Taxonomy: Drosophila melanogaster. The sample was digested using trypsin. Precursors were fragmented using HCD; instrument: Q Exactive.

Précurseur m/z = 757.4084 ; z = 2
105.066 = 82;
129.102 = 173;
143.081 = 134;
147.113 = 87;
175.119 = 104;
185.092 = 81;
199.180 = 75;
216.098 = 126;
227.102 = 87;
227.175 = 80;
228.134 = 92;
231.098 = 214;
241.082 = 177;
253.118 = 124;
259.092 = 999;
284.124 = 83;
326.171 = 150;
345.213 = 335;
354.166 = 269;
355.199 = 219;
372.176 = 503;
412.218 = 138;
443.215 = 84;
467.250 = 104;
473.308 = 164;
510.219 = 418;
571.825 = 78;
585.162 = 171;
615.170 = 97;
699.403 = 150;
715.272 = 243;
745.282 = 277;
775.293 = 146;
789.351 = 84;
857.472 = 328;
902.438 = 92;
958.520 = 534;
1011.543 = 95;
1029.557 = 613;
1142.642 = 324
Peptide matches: {"EEILATTGPEKPTK": "99%"}
Error: -0.9 ppm | Matched intensity: 70% | Cleavages seen: 9 of 13 | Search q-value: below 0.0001 | Order not shown by the fragments: T7-G8, P9-E10, P12-T13
Fragment annotation: 129.102 y1-H2O | 147.113 y1 | 199.180 internal-IL-CO | 227.102 internal-PE | 227.175 internal-IL | 231.098 a2 | 241.082 b2-H2O | 259.092 b2 | 284.124 internal-GPE | 345.213 y3 | 354.166 b3-H2O | 355.199 internal-PEK | 372.176 b3 | 412.218 internal-GPEK | 467.250 b4-H2O | 473.308 y4 | 571.825 y11^2+ | 699.403 y6 | 857.472 y8 | 958.520 y9 | 1011.543 y10-H2O | 1029.557 y10 | 1142.642 y11